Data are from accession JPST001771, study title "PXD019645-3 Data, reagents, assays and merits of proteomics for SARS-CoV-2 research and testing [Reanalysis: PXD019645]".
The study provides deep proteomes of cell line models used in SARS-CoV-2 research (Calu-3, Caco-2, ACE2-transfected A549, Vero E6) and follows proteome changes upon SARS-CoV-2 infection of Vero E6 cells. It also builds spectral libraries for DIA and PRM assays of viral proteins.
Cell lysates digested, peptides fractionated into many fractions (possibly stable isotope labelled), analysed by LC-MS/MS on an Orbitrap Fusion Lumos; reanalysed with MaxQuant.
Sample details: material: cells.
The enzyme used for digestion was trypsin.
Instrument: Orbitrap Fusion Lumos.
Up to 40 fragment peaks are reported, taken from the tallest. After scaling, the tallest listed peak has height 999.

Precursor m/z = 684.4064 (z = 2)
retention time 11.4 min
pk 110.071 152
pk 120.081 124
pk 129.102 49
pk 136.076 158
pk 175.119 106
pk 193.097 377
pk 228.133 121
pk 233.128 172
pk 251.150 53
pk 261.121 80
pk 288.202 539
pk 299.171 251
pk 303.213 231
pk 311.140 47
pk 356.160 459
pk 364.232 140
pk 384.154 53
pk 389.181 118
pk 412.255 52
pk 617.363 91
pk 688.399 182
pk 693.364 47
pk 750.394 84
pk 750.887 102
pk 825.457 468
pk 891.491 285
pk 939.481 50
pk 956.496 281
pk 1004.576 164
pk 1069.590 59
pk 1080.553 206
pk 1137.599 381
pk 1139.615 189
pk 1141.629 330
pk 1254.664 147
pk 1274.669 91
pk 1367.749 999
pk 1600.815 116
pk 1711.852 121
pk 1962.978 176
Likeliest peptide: LIHITIEPLYR
Confidence in the match: 0.90
Mods: none
Formula: C65H106N16O16
Calculated monoisotopic mass: 1366.7973 Da
Matched intensity: 17%
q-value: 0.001
Residues whose order the peaks leave open: T5-Y10
Ion assignments:
m/z 1141.63: y9
m/z 891.49: y7
m/z 1004.58: y8
m/z 136.08: imm(Y)
m/z 110.07: imm(H)
m/z 364.23: b3
m/z 175.12: y1